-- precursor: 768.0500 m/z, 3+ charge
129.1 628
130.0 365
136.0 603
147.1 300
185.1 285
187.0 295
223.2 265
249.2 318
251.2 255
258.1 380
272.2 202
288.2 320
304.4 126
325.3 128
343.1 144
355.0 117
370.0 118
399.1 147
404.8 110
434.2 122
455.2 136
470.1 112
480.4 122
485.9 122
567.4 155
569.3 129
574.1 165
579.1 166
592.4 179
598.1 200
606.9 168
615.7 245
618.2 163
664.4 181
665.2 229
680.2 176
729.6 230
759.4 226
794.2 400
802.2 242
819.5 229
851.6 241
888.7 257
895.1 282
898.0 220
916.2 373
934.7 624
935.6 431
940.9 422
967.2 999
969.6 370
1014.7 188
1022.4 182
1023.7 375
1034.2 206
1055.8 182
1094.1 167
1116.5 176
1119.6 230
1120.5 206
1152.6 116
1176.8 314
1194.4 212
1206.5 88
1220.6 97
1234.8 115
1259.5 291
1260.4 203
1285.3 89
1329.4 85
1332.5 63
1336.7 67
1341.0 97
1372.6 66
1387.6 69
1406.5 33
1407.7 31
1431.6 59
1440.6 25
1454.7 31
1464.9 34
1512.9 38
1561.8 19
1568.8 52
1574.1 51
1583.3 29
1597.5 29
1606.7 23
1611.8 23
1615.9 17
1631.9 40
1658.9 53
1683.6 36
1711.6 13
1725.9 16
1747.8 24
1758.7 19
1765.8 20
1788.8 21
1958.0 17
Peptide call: AGELTEDEVERVVTIM(+15.99)QNPR [0.99]
Modified residues: oxidation on M16
Elemental formula: C95H160N28O36S
Monoisotopic mass: 2301.1271 Da
Mass error: +0.5 ppm
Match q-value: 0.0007
Protein's organism: Xenopus laevis
Precursor neutral mass: 2301.128 Da
Order not shown by the fragments: L4-T5, E10-V12, V13-M16, Q17-N18, P19-R20
Explained peaks: b2 at 129.1; b3 at 258.1; y2 at 272.2; y10++ or b11++ at 615.7; b12++ at 665.2; y11++ at 680.2; y12++ at 729.6; y13++ at 794.2; y14++ at 851.6; b16++ at 895.1; y15++ at 916.2; y19++ at 1116.5; y13-H2O at 1568.8; b16 at 1788.8

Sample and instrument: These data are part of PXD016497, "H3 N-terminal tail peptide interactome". organism=Xenopus laevis. Recorded for this sample: material: egg extract; extract: biotinylated H3.3 N-terminal tail peptide pull-down, streptavidin beads. The sample was digested using trypsin. Acquisition: HCD on Orbitrap Fusion. MS2 resolution: low (0.5 m/z tolerance).